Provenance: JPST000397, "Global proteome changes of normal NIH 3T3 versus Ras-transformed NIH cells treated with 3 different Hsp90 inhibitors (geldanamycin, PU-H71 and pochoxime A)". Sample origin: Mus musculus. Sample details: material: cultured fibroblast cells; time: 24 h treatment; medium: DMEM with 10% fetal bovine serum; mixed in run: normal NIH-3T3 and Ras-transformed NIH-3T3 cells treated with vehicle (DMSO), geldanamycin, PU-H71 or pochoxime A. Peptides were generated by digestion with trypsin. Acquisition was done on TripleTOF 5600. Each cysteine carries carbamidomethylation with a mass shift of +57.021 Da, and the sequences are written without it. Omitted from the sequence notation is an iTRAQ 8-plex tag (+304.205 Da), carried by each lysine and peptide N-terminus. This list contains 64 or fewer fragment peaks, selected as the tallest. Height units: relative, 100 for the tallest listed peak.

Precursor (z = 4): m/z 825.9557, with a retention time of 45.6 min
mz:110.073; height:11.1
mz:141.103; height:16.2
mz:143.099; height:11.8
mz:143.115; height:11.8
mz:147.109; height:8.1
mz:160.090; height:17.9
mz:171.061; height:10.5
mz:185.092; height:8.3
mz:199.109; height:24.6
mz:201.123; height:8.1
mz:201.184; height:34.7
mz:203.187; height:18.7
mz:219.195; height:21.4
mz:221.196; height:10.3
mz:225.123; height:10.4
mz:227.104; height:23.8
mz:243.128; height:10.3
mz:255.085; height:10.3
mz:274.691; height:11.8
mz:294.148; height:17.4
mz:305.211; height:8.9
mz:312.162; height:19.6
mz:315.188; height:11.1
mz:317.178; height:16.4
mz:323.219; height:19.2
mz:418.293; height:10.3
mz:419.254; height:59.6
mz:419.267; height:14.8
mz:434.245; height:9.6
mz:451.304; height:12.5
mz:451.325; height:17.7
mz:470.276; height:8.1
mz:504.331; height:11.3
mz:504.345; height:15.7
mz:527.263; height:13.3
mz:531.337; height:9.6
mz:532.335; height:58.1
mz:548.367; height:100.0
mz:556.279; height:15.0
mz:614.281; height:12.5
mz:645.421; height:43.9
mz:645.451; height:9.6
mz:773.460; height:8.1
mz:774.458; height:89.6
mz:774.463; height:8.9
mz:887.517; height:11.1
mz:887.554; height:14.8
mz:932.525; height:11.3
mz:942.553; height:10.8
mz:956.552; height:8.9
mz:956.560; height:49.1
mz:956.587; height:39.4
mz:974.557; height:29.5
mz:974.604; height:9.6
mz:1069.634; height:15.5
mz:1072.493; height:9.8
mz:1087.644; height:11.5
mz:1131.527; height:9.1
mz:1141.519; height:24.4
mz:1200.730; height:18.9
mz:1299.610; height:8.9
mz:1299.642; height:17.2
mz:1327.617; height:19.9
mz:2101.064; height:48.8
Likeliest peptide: NLIELSLLPSDTGRPDVFSPAPEPK, 0.90
PTMs: only the fixed ones
Molecular formula: C135[13C]14H242N36[15N]2O45
Error: -8.8 ppm
Share of listed intensity explained: 38%
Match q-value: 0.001
Protein match: Protein RRP5 homolog (Pdcd11, Q6NS46)
Position in protein: 1400-1424
Species: Mus musculus
Precursor neutral mass: 3299.794 Da
Residues whose order the peaks leave open: S6-L8, P9-S19, P20-E23
Fragment annotation: y(2) 2+ = 274.69, intact tag = 305.21, b(1) = 419.25, y(1) = 451.33, a(2) = 504.35, y(2)-NH3 = 531.34, b(2) = 532.34, y(2) = 548.37, b(3) = 645.42, b(4) = 774.46, b(5) = 887.55, y(6) = 942.55, b(6)-H2O = 956.56, b(8) = 1200.73, y(17) = 2101.06